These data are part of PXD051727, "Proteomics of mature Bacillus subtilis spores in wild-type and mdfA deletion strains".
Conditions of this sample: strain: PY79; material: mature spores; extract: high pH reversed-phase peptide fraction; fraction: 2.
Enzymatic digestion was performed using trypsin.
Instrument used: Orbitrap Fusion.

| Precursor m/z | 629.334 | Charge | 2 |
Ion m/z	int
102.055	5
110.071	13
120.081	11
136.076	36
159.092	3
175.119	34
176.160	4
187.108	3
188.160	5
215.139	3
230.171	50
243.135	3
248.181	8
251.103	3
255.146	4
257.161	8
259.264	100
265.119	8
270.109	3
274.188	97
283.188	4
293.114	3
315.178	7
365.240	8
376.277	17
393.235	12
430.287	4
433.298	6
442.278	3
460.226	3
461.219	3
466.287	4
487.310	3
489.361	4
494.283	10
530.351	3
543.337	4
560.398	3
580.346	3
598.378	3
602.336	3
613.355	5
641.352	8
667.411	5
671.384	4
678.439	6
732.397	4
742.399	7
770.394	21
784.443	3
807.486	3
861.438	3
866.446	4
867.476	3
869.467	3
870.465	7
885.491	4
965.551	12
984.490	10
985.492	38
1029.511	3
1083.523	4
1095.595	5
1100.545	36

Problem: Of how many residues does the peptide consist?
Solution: 8 residues long.

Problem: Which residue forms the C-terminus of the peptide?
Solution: Arginine (R).

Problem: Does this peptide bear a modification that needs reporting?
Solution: Yes (a TMT 6/10/11-plex tag on the N-terminus).

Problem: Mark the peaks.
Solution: 102.055 immonium E, 120.081 immonium F, 136.076 immonium Y, 175.119 y1, 230.171 tag ion, 257.161 y2-NH3, 274.188 y2, 365.240 a1, 393.235 b1, 466.287 a2, 494.283 b2, 613.355 a3, 641.352 b3, 742.399 a4, 770.394 b4, 869.467 b5, 984.490 b6

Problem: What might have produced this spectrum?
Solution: {"(+229.16)-YTFEVDVR": "90%"}

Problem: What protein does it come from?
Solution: Large ribosomal subunit protein uL23 (rplW, P42924), residues 26 to 33.

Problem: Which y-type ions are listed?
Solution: y1 and y2.

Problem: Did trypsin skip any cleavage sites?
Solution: It has none.